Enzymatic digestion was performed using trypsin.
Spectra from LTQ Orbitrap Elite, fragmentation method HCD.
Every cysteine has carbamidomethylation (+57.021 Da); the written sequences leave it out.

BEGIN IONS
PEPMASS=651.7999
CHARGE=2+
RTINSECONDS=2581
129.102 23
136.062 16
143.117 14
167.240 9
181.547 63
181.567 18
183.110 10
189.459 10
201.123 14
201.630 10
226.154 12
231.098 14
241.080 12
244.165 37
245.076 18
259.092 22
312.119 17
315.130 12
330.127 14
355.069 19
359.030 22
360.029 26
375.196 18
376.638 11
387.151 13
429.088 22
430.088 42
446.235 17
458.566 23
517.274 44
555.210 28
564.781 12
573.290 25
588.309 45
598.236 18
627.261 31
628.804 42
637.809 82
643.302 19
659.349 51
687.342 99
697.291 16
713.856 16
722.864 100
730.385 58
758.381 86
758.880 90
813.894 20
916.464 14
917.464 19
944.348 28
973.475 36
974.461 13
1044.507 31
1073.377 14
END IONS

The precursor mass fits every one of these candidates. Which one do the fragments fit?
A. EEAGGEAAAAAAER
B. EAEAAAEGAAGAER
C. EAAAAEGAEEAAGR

EEAGGEAAAAAAER, listed as A. Matching the b and y ions to the spectrum gives 11 for A, 3 for B and 0 for C.

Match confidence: very high
Ion assignments:
a2 231.10
b2-H2O 241.08
b2 259.09
b3-H2O 312.12
internal-EAGG 315.13
b3 330.13
y3 375.20
b4 387.15
y4 446.24
y5 517.27
b6-H2O 555.21
y6 588.31
y7 659.35
y8 730.39
y11 973.48
y12 1044.51